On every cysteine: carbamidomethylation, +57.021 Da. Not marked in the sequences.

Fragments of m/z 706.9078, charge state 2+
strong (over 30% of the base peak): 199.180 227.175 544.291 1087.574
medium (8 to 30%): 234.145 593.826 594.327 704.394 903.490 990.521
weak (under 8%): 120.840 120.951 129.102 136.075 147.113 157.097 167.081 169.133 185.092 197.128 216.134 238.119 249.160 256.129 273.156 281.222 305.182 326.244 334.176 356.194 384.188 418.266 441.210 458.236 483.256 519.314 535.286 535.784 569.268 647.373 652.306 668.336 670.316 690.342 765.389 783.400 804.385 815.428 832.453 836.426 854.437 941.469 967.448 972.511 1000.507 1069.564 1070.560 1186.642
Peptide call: LLVPSAQGQTLASK (0.50); alternatively LIVPSAQGQTLASK (0.50)
Marked peaks (best match):
ion	m/z
y1	147.113
y2	234.145
y3	305.182
y4	418.266
y5	519.314
y6	647.373
y7	704.394
y8	832.453
y9	903.490
y10	990.521
y11	1087.574
y11(2+)	544.291
y12	1186.642
y12(2+)	593.826
b2	227.175
b3	326.244
y1-H2O	129.102
y2-H2O	216.134
y8-NH3	815.428
y10-H2O	972.511
y11-H2O	1069.564
y11-H2O(2+)	535.286
a2	199.180
internal PS-CO	157.097
internal PS-H2O	167.081
internal VP-CO	169.133
internal PS	185.092
internal VP	197.128
internal PSA-H2O	238.119
internal PSA	256.129
internal PSAQ	384.188
internal PSAQG	441.210
internal PSAQGQ	569.268
y12(2+) iso1	594.327
y11-H2O iso1	1070.560

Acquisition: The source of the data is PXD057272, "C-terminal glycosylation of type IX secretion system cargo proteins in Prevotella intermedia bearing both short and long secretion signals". Material from Prevotella intermedia ATCC 25611 = DSM 20706 was analysed. Sample details: strain: ATCC 25611; medium: brain-heart infusion and tryptic soy broth with hemin, vitamin K and cysteine; time: 24 h growth. The digesting enzyme was trypsin. Acquisition: HCD on Orbitrap Fusion Lumos.